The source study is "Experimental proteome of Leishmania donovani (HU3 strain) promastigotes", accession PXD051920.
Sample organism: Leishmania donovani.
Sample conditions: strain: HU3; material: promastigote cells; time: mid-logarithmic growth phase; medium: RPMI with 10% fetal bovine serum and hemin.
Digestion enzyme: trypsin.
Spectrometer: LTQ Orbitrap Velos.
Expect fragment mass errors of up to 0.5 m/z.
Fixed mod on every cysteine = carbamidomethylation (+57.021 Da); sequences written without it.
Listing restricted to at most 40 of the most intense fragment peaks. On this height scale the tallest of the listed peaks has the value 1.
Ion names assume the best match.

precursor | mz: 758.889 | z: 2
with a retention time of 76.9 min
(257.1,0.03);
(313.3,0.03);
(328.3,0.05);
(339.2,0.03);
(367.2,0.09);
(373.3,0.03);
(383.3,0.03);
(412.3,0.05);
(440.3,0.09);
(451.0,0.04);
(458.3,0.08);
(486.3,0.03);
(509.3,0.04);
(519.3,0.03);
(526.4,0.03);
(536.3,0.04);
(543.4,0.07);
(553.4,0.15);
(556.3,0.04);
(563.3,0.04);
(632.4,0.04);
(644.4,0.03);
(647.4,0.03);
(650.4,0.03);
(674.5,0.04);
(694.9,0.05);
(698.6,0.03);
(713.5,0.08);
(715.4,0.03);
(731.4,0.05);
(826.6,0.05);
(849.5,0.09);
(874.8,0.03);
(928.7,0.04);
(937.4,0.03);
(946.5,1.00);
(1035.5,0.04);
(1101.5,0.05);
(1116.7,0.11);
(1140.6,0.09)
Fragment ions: y5 at 519.3 | y9 at 849.5 | y10 at 946.5 | y12 at 1116.7 | b5 at 458.3 | b4-H2O at 383.3 | b5-H2O at 440.3 | b6-H2O at 553.4 | b7-H2O at 650.4 | a4 at 373.3 | a6 at 543.4
Top candidate: ITGEGLPSSGVGDATR
Probability: 90%
Other contenders: n/a
Mods: none
Calculated monoisotopic mass: 1515.7529 Da
Share of listed intensity explained: 58%
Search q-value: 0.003
Protein's organism: Leishmania donovani
Precursor neutral mass: 1515.763 Da